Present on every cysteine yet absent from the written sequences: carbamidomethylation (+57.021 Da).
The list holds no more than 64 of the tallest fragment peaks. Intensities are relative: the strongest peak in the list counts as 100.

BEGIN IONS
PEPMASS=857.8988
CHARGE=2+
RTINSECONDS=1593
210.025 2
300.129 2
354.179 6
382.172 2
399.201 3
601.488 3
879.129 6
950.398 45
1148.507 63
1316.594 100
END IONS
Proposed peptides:
1. VGGNAPAPTPDCCTGLK (confidence 60%)
2. something else (confidence 40%)
Observed mass: 1713.783 Da
Peaks accounted for: 300.129 -> internal GGNA; 354.179 -> internal NAPA; 382.172 -> b5-NH3; 399.201 -> b5; 950.398 -> y8; 1148.507 -> y10; 1316.594 -> y12

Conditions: Digest: trypsin. Instrument of acquisition: Q Exactive.